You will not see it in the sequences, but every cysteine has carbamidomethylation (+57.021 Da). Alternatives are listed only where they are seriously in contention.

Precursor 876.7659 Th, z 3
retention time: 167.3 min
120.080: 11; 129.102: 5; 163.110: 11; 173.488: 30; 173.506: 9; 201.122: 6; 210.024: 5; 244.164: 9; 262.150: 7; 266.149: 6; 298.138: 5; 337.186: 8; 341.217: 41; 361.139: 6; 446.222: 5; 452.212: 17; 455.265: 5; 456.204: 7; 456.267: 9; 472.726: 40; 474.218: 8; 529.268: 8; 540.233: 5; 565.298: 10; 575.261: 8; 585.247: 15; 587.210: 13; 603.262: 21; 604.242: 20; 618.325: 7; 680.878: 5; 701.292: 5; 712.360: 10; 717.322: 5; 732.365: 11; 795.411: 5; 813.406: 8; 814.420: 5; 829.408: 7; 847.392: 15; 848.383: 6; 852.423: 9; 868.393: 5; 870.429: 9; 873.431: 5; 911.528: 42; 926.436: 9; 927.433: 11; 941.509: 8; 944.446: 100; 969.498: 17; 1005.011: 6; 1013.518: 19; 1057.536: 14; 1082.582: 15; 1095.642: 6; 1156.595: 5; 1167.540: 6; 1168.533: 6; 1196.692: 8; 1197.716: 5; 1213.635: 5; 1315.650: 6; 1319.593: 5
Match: ASDSLEPPAADLFTGVLPN(deam)NYNPPK - highly likely or ASDSLEPPAADLFTGVLPNN(deam)YNPPK - less likely
The site of the modification is ambiguous.
Mods: deamidation on N19
Calculated mass: 2627.2755 Da
Precursor mass error: +0.1 ppm
Explained intensity: 57%
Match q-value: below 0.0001
From protein: Lysosomal alpha-mannosidase (Man2b1, O09159)
Protein positions: 241-265
Neutral mass: 2627.276 Da
Residues whose order the peaks leave open: A1-S4, P7-A9, A10-L12, F13-T14, P24-K25
Annotated peaks (best match): 244.16 is y(2) +PK | 341.22 is y(3) +P | 455.27 is y(4) +N | 618.33 is y(5) +Y | 732.37 is y(6) +N | 847.39 is y(7) +N(deam) | 944.45 is y(8) +P | 472.73 is y(8)^2 | 1057.54 is y(9) +L | 529.27 is y(9)^2 | 1156.60 is y(10) +V | 1213.64 is y(11) +G | 1013.52 is y(19)^2 | 361.14 is b(4) | 474.22 is b(5) +L | 603.26 is b(6) +E | 868.39 is b(9) +PPA | 1167.54 is b(12) +ADL | 129.10 is y(1)-18 | 927.43 is y(8)-17 | 1005.01 is y(19)-17^2 | 456.20 is b(5)-18 | 585.25 is b(6)-18 | 446.22 is a(5) | 201.12 is internal SL | 266.15 is internal PPA | 337.19 is internal PPAA | 452.21 is internal PPAAD | 565.30 is internal PPAADL | 120.08 is imm. F

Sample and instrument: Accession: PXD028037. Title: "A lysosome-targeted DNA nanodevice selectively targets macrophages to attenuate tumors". Organism(s): Mus musculus. Peptides were produced with trypsin as the protease. The measurements used Orbitrap Fusion Lumos as the mass spectrometer and HCD for fragmentation.